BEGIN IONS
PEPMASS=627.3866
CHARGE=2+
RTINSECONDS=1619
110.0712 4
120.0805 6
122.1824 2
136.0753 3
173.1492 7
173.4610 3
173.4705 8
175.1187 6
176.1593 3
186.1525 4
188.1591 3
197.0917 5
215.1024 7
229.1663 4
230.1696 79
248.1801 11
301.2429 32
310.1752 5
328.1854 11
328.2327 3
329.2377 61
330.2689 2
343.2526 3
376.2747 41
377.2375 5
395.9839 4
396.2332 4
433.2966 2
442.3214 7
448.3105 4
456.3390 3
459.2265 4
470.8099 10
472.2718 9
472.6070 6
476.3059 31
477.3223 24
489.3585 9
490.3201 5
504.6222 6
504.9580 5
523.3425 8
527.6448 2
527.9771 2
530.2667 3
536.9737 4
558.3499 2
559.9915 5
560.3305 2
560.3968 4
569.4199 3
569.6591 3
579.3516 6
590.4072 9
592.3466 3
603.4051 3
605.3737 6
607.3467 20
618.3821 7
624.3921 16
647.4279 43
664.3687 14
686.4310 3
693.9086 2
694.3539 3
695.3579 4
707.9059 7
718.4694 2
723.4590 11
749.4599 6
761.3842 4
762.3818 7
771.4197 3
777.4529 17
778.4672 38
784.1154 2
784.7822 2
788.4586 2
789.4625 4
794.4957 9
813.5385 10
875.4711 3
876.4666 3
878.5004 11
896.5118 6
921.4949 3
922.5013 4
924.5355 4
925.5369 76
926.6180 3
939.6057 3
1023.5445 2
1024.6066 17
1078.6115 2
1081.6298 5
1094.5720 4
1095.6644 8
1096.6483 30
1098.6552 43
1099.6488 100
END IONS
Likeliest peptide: [+229.1629]-VFMGLTK[+229.1629] [0.99]
Mods: a TMT 6/10/11-plex tag on the N-terminus and a TMT 6/10/11-plex tag on K7
Elemental formula: C53[13C]8H102N10[15N]2O13S
Error: -2.6 ppm
Explained intensity: 49%
Bond coverage: 6 of 6
Source protein: Hydroxymethylglutaryl-CoA synthase (CTHT_0043740, G0S8X1)
Species: Chaetomium thermophilum
Neutral mass: 1252.759 Da
Labelled peaks: imm(F) 120.0805, cleaved tag 230.1696, a1 301.2429, b1 329.2377, y1 376.2747, a2 448.3105, b2 476.3059, y2 477.3223, a3 579.3516, y3 590.4072, b3 607.3467, parent-H2O 2+ 618.3821, y4 647.4279, b4 664.3687, a5 749.4599, b5 777.4529, y5 778.4672, b6 878.5004, y6 925.5369

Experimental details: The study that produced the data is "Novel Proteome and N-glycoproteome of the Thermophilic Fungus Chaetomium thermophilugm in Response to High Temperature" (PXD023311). This sample is of Thermochaetoides thermophila origin. The sample: strain: CGMCC 3.17990; material: mycelium; medium: CCM medium; time: 3 days growth; temperature: 30, 50 and 55 °C mixed in one TMT set; fraction: 17. Protease used: trypsin. Measured on Q Exactive Plus (HCD).